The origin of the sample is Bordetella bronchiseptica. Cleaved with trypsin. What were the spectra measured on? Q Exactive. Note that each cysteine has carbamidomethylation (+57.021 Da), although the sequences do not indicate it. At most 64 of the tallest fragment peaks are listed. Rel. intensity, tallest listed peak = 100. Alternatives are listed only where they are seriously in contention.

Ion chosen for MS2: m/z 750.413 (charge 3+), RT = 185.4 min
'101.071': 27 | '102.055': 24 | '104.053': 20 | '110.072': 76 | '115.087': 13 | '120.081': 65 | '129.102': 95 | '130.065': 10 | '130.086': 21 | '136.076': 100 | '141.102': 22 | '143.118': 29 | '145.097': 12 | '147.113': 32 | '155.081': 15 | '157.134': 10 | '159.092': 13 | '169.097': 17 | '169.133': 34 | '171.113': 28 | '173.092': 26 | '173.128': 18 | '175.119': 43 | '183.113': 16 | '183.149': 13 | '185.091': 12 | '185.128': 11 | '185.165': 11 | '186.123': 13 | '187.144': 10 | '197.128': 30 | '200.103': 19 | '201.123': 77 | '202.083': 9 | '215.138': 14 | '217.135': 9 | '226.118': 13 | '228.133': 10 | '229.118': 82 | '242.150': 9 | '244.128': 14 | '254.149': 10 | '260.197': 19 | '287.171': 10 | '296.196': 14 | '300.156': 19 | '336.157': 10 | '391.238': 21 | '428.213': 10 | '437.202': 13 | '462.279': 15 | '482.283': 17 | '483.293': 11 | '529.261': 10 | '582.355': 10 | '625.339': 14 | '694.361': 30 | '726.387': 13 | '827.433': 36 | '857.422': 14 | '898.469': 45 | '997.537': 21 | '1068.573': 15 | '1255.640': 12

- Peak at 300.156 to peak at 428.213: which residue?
  It works out to 128.057, which fits glutamine (Q) (residue mass 128.059).

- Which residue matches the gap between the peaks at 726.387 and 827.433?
  The gap is 101.046, which matches threonine (T), residue mass 101.048.

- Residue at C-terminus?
  That is lysine (K).

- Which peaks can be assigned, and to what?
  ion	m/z
immonium Y	136.076
y1-H2O	129.102
b2	229.118
a2	201.123
y8	898.469
y7	827.433
y1	147.113
immonium Q	101.071
immonium E	102.055
y9	997.537
y3	391.238
y1-NH3	130.086
immonium M	104.053
y2	260.197
b3	300.156
y4	462.279
y10	1068.573
internal TAA	244.128
internal PVV	296.196
y5	625.339
internal TAA-H2O	226.118
y6	726.387
internal ATTY	437.202
internal TGK	287.171
internal TYA	336.157
b4	428.213
b5	529.261
internal AAV	242.150

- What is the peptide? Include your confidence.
  VEAQTGKPVVTAAVATTYAMLK
Confidence in the match: 99%

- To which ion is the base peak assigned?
  The signal at m/z 136.076 is annotated immonium Y: the immonium ion of tyrosine.

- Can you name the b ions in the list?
  b2, b3, b4 and b5.